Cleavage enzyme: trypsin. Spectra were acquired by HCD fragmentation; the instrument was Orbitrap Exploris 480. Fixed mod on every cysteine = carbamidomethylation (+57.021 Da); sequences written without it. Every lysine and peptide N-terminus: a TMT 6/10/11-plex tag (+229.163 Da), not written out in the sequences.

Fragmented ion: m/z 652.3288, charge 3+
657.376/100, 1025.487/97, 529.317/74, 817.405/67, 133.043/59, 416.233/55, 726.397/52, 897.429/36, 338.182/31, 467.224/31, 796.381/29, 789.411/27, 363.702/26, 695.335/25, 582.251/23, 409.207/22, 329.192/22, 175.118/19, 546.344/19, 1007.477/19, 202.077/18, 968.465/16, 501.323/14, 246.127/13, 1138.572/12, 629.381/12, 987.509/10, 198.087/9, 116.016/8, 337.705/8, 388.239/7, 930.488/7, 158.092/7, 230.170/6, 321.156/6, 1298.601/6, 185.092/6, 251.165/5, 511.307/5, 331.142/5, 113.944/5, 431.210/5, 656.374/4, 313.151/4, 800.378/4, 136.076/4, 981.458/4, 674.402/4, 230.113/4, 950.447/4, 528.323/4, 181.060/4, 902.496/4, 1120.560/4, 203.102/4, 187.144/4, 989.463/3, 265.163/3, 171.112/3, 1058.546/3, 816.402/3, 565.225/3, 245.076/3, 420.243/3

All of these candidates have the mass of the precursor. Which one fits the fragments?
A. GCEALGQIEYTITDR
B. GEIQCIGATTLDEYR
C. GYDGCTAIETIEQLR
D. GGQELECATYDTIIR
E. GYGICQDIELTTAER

B
How many b and y ions does each candidate match? 5 for A, 18 for B, 1 for C, 1 for D and 1 for E.

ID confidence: 99%
Marked peaks: 175.118 is y1, 338.182 is y2, 467.224 is y3, 582.251 is y4, 695.335 is y5, 796.381 is y6, 897.429 is y7, 968.465 is y8, 1025.487 is y9, 1138.572 is y10, 1298.601 is y11, 416.233 is b2, 529.317 is b3, 657.376 is b4, 817.405 is b5, 930.488 is b6, 987.509 is b7, 1058.546 is b8, 158.092 is y1-17, 321.156 is y2-17, 565.225 is y4-17, 950.447 is y8-18, 1007.477 is y9-18, 1120.560 is y10-18, 511.307 is b3-18, 800.378 is b5-17, 388.239 is a2, 501.323 is a3, 629.381 is a4, 789.411 is a5, 902.496 is a6, 171.112 is IG internal, 185.092 is TT-18 internal, 203.102 is TT internal, 230.113 is GAT internal, 245.076 is DE internal, 331.142 is CIG internal, 431.210 is TTLD internal, 133.043 is imm C(cam), 136.076 is imm Y, 230.170 is tag ion